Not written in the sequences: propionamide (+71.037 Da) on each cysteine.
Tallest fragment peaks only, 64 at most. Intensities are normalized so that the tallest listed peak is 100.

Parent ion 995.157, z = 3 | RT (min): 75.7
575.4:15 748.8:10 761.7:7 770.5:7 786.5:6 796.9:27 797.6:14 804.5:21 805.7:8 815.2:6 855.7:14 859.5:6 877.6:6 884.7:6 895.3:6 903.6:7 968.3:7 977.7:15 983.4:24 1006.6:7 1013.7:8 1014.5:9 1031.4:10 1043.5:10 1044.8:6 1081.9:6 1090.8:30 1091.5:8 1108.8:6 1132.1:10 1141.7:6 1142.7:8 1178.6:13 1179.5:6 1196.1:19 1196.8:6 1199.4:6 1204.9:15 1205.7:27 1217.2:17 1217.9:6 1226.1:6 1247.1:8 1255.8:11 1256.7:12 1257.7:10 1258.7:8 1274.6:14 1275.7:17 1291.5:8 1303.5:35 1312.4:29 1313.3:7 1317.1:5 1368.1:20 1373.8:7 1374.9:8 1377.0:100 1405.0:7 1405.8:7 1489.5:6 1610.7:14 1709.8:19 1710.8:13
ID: YGLTVEDVETALM[Oxidation]TAVGGENITQTIEGR (confidence 0.90)
Modifications: oxidation on M13
Molecular formula: C126H207N33O48S
Calculated mass: 2982.4492 Da
Explained intensity: 61%
Precursor neutral mass: 2982.449 Da
Stretches of unproven order: Y1-V8, T10-A11, M13-T14, G17-E19, N20-I21, T22-Q23, G27-R28
Identified fragments: 575.4 is y5+, 804.5 is y7+, 1031.4 is y9+, 1274.6 is y12+, 877.6 is b8+, 1006.6 is b9+, 1178.6 is b11+, 1291.5 is b12+, 770.5 is b14++, 1610.7 is b15+, 1709.8 is b16+, 855.7 is b16++, 1090.8 is b21++, 1204.9 is b23++, 1255.8 is b24++, 1312.4 is b25++, 1377.0 is b26++, 786.5 is y7-H2O+, 1013.7 is y9-H2O+, 1014.5 is y9-NH3+, 1142.7 is y10-H2O+, 1256.7 is y12-H2O+, 859.5 is b8-H2O+, 796.9 is b15-H2O++, 1132.1 is b22-H2O++, 1196.1 is b23-H2O++, 1303.5 is b25-H2O++, 1179.5 is b11+ isotope, 1257.7 is y12-H2O+ isotope, 1710.8 is b16+ isotope

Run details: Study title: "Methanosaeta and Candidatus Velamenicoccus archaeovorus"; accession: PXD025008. Sample details: run type: fraction series; organism: Methanosaeta and Candidatus Velamenicoccus archaeovorus (enrichment culture); material: cells; medium: methanogenic medium with limonene as carbon source; extract: 10 000 S pellet (10kS cells); fraction: gel slice 02. Cleavage enzyme: trypsin. These are CID spectra acquired on LTQ Orbitrap Velos. Fragment masses are of low resolution, good to about 0.5 m/z.